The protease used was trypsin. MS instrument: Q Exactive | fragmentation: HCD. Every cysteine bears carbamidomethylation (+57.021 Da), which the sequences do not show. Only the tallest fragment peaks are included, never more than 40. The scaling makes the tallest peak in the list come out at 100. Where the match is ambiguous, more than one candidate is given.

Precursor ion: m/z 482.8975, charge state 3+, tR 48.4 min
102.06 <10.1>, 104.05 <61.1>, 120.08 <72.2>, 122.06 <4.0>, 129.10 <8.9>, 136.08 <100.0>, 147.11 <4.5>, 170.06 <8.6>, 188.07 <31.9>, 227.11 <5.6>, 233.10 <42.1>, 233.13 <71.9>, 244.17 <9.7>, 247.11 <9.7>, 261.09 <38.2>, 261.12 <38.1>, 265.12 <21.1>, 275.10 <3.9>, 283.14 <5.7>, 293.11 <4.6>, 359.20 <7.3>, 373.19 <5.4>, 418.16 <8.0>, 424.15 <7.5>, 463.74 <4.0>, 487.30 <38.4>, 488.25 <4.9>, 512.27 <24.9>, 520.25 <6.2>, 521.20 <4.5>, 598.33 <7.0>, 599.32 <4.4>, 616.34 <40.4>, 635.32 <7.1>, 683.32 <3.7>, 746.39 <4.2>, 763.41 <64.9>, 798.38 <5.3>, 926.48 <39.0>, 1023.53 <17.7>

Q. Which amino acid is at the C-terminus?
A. Lysine, symbol K.

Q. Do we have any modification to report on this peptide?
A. No, none.

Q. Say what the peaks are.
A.
  102.06 imm E
  104.05 imm M
  120.08 imm F
  129.10 y1-H2O
  136.08 imm Y
  147.11 y1
  233.10 a2
  233.13 internal YP-CO
  244.17 y2
  261.09 b2
  261.12 internal YP
  265.12 internal EY-CO
  275.10 internal EY-H2O
  293.11 internal EY
  373.19 internal ESR
  463.74 y7++
  487.30 y4
  512.27 y8++
  520.25 internal FESR
  598.33 y5-H2O
  616.34 y5
  746.39 y6-NH3
  763.41 y6
  926.48 y7
  1023.53 y8

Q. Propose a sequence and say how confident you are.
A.
  MEYPYFESRPK	very high

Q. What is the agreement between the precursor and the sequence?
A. Expected m/z 482.8956; deviation +4.0 ppm.